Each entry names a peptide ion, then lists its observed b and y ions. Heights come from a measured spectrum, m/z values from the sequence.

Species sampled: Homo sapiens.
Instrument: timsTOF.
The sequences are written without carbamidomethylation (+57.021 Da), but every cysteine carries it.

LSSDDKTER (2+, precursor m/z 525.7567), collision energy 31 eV
518.209, 91 = b5
533.304, 76 = y4
648.331, 60 = y5
763.358, 73 = y6
850.390, 55 = y7
876.395, 100 = b8
937.422, 57 = y8

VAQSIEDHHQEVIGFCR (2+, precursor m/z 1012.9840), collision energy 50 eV
386.203, 79 = b4
499.287, 100 = b5
539.240, 47 = y4
652.324, 81 = y5
751.392, 63 = y6
880.416, 67 = b8
880.435, 48 = y7
1017.475, 39 = b9
1145.533, 56 = b10
1145.552, 40 = y9
1274.576, 42 = b11
1526.681, 42 = y12

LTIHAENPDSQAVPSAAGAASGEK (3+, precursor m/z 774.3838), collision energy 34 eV
473.235, 68 = y11++
491.246, 70 = y5
496.246, 82 = b9++
536.319, 27 = b5
539.762, 52 = b10++
603.791, 64 = b11++
619.305, 42 = y7
639.310, 89 = b12++
665.362, 52 = b6
688.844, 100 = b13++
690.342, 48 = y8
737.370, 19 = b14++
779.405, 49 = b7
848.411, 46 = y10
945.464, 95 = y11
991.484, 62 = b9
1044.532, 16 = y12
1078.516, 16 = b10
1115.569, 16 = y13
1277.612, 39 = b12

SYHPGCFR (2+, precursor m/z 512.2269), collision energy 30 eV
251.103, 11 = b2
388.162, 16 = b3
482.218, 12 = y3
539.240, 13 = y4
636.292, 100 = y5
702.266, 6 = b6
773.351, 6 = y6
849.335, 4 = b7